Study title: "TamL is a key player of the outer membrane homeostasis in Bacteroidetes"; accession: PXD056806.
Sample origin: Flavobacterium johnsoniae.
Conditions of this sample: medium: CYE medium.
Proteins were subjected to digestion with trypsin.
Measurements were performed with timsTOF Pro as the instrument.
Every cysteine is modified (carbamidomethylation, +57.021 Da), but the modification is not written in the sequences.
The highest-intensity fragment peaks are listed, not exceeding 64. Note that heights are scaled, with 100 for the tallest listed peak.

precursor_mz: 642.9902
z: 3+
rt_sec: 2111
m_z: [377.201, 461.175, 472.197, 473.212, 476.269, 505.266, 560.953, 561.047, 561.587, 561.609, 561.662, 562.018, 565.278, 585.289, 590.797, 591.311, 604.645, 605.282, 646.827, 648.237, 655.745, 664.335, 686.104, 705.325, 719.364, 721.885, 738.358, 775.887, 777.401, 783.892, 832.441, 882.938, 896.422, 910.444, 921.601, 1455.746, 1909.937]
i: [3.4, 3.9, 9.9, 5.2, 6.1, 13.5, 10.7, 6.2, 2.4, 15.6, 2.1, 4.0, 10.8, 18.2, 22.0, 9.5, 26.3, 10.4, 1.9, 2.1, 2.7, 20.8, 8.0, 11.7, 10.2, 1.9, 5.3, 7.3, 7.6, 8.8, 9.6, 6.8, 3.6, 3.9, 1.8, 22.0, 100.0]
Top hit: DLNEKFPNHNEIVTEK
Estimated probability: 0.90
Modified residues: none | Molecular formula: C84H131N23O29 | Intensity explained: 40% | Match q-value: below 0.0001 | Source protein: Type I restriction enzyme endonuclease subunit (Fjoh_4396, A5FBL4) | Protein positions: 758-773 | Species: Flavobacterium johnsoniae | Observed mass: 1925.949 Da | Order taken from the database: L2-E4, P7-H9, E11-I12, T14-K16
Assignments:
y3 377.201
y4 476.269
y7 832.441
y10++ 590.797
y11++ 664.335
y12 1455.746
y15+++ 604.645
b4 472.197
b10++ 605.282
b13++ 775.887
y12-H2O++ 719.364
y13-H2O++ 783.892
internal-PNHNEI 705.325